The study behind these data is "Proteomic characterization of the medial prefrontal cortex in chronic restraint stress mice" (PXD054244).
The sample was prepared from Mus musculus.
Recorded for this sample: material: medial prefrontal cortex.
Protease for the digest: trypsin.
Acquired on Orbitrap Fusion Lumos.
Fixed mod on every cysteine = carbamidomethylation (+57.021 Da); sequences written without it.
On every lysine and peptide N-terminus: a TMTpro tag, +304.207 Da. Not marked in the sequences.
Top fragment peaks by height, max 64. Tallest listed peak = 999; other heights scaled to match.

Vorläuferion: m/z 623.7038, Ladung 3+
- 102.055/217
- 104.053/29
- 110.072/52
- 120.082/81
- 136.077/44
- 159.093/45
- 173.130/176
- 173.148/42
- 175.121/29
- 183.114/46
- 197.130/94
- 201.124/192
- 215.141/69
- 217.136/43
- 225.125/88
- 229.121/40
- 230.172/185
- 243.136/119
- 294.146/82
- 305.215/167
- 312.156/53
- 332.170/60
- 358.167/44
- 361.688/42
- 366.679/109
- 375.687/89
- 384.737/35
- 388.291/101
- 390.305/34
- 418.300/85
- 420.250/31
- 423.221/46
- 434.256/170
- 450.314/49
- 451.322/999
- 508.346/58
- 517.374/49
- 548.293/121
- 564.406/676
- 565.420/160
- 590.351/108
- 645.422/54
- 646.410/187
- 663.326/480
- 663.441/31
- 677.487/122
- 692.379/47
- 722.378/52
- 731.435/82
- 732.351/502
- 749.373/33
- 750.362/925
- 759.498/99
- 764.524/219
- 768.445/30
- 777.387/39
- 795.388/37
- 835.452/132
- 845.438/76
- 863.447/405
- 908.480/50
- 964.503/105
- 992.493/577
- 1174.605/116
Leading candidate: ENDSLEISLIK (confidence 99%)
Modifications: only the fixed ones
Chemical formula: C70[13C]14H143N15[15N]4O27
Theoretical neutral mass: 1868.0752 Da
Backbone bonds with an ion: 9 of 10
Source protein: NudC domain-containing protein 1 (Nudcd1, Q6PIP5)
Protein positions: 339-349
Species: Mus musculus
Precursor neutral mass: 1868.090 Da
Residues whose order the peaks leave open: N2-D3
Peak labels: 451.322 is y1+; 564.406 is y2+; 677.487 is y3+; 764.524 is y4+; 434.256 is b1+; 663.326 is b3+; 750.362 is b4+; 863.447 is b5+; 992.493 is b6+; 732.351 is b4-H2O+; 845.438 is b5-H2O+; 1174.605 is b8-H2O+; 835.452 is a5+; 173.130 is internal SL-CO; 183.114 is internal SL-H2O; 201.124 is internal SL; 215.141 is internal LE-CO; 225.125 is internal LE-H2O; 243.136 is internal LE; 102.055 is imm. E; 305.215 is cleaved tag